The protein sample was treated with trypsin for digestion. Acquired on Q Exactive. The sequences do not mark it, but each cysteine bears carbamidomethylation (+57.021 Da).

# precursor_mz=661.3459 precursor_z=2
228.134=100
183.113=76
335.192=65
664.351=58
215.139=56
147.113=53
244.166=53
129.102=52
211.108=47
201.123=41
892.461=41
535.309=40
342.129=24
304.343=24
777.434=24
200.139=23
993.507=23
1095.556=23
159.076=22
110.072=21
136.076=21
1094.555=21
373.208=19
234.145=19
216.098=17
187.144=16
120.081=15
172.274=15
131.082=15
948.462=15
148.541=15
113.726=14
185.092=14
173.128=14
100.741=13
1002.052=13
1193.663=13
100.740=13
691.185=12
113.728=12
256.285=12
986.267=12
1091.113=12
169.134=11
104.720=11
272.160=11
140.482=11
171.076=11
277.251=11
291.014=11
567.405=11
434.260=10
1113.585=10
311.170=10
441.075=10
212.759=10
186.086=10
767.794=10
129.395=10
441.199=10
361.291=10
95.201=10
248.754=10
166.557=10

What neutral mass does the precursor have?
Result 1320.677 Da; calc: (m/z − 1.00728) × 2.

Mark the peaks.
mz,ion
228.134,b2
335.192,y3
664.351,y6
147.113,y1
129.102,y1-H2O
211.108,b2-NH3
892.461,y8
535.309,y5
777.434,y7
200.139,a2
993.507,y9
1095.556,y10 iso1
1094.555,y10
234.145,y2
434.260,y4
311.170,b3-H2O

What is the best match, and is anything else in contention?
LNTTDLETVTSK
Estimated confidence: very strong, 99%